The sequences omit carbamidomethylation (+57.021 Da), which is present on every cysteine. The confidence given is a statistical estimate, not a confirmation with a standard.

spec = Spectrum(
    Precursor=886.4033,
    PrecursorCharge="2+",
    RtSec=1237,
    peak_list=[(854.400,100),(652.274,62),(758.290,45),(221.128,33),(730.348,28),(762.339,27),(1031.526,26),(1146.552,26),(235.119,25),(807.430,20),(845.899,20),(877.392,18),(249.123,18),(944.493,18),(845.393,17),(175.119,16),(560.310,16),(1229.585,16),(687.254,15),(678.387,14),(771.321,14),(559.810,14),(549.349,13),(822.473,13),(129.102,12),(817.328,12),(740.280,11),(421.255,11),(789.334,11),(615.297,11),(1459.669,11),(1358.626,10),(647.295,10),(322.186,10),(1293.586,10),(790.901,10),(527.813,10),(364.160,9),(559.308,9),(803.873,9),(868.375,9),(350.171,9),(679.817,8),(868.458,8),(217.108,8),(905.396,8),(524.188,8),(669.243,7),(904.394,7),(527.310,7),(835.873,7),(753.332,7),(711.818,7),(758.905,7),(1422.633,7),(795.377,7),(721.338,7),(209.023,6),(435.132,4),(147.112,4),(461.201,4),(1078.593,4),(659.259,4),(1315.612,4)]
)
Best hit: TFTEM(ox)DSHEEKVFR (confident, 99%)
Formula: C76H114N20O27S
Monoisotopic mass: 1770.7883 Da
Precursor error: +2.1 ppm
Matched intensity: 51%
Cleavages seen: 13 of 13
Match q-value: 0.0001
Source protein: Coatomer subunit delta (ARCN1, P48444)
Observed mass: 1770.792 Da
Assigned peaks: {"y1": 175.119, "y2": 322.186, "y3": 421.255, "y4": 549.349, "y5": 678.387, "y6": 807.430, "y7": 944.493, "y8": 1031.526, "y9": 1146.552, "y10": 1293.586, "y10^2": 647.295, "y11": 1422.633, "y11^2": 711.818, "y12^2": 762.339, "y13^2": 835.873, "b2": 249.123, "b3": 350.171, "y10-CH4SO": 1229.585, "y10-CH4SO^2": 615.297, "y11-CH4SO": 1358.626, "y11-CH4SO^2": 679.817, "y12-CH4SO": 1459.669, "y12-H2O^2": 753.332, "y13-CH4SO^2": 803.873, "b4-H2O": 461.201, "a2": 221.128, "precursor-CH4SO^2": 854.400, "precursor-H2O^2": 877.392}

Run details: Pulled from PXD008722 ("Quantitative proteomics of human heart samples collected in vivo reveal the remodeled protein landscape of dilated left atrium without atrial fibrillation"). Biological source: Homo sapiens. Experimental condition: material: right atrium biopsy; clinical group: mitral valve regurgitation; fraction: 9. Peptides were generated by digestion with trypsin. These are HCD spectra acquired on Q Exactive.